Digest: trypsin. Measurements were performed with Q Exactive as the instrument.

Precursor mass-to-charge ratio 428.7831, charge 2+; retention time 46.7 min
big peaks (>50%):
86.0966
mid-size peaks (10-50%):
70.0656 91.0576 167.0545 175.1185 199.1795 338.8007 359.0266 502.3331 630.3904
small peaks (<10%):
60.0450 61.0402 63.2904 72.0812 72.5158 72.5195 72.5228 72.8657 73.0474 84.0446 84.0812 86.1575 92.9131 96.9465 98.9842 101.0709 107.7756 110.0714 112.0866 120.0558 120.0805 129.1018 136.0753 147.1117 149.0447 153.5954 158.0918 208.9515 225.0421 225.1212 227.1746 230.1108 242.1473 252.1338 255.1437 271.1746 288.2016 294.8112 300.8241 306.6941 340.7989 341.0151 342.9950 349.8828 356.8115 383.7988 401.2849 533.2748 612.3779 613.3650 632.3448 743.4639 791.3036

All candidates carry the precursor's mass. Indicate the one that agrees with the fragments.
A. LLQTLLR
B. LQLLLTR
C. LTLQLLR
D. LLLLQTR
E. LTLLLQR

The answer is LLQTLLR, option A.

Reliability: 0.99
Matched peaks: 84.0446 is immonium Q-NH3, 86.0966 is immonium L/I, 101.0709 is immonium Q, 112.0866 is immonium R-NH3, 158.0918 is y1-NH3, 175.1185 is y1, 199.1795 is a2, 227.1746 is b2, 230.1108 is int(QT), 242.1473 is int(LQ), 271.1746 is y2-NH3, 288.2016 is y2, 306.6941 is y5-H2O++, 401.2849 is y3, 502.3331 is y4, 612.3779 is y5-H2O, 613.3650 is y5-NH3, 630.3904 is y5